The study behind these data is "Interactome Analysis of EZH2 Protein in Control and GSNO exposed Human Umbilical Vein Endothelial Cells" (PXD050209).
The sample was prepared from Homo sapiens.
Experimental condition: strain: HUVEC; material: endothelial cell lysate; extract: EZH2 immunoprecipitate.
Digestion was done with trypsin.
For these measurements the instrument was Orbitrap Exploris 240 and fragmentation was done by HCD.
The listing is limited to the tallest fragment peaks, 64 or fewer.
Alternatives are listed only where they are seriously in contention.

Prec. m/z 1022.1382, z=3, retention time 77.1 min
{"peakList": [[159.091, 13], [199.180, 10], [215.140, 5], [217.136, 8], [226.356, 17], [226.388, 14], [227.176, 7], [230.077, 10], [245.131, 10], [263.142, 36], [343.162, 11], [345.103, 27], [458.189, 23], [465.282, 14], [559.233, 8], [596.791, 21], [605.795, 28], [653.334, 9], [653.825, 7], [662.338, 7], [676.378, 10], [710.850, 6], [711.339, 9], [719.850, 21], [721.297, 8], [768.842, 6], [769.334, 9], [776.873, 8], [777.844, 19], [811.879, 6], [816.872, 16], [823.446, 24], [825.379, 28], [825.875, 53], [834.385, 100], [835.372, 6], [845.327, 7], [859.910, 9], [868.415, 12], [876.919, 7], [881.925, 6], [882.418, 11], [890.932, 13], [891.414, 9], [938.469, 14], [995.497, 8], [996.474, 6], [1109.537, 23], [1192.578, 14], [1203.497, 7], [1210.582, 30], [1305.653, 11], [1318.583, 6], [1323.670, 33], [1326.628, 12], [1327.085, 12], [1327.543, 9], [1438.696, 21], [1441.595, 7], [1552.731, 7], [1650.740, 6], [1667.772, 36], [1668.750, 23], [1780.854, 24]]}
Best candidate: LDDYQEVSSLC[Carbamidomethyl]VTKGAEM[Oxidation]ETQRETEK with an M+2 precursor, low
Ion assignments:
y_5 662.338
y_13 2+ 776.873
y_15-NH3 2+ 868.415
y_15 2+ 876.919
y_13 1552.731